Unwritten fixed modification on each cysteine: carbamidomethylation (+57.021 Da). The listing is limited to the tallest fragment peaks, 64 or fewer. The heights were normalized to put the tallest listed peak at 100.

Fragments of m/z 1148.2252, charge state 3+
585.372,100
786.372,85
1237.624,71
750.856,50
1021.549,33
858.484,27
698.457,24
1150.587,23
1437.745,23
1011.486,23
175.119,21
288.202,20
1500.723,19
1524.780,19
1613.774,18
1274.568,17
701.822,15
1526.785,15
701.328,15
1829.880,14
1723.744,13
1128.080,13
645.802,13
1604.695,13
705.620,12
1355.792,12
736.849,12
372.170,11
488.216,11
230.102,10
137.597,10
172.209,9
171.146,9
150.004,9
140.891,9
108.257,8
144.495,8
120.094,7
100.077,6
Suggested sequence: SLQRGEDPQFDQVISSMSSLSEYCLPSILR
Reliability: 0.99
Monoisotopic mass: 3441.6545 Da; Error: -0.2 ppm; Intensity explained: 72%; Cleavages seen: 15 of 29; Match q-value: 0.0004; From protein: Protein furry homolog (FRY, Q5TBA9); Protein positions: 97-126; Order not shown by the fragments: S1-D7, P8-Q9, F10-Q12, S15-M17, S19-L20, P26-I28
Ions assigned:
y1 175.119
y2 288.202
int DPQF 488.216
y5 585.372
y6 698.457
b12^2+ 701.328
b13^2+ 750.856
b7 786.372
y7 858.484
b9 1011.486
y8 1021.549
y9 1150.587
y10 1237.624
y12 1437.745
b13 1500.723
y13 1524.780
b14 1613.774
y16 1829.880

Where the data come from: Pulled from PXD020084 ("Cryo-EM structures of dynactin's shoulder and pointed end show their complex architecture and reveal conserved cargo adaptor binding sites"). Source organism: Homo sapiens. Sample details: run type: fraction series; material: purified dynactin complex from brain; treatment: BS3 crosslinking; dose: 1.5 mM BS3; time: 2 hours crosslinking at 4 °C; extract: peptide size exclusion crosslink enrichment; fraction: SEC fraction 10. Digest: trypsin. Mass spectrometer used: Orbitrap Fusion Lumos.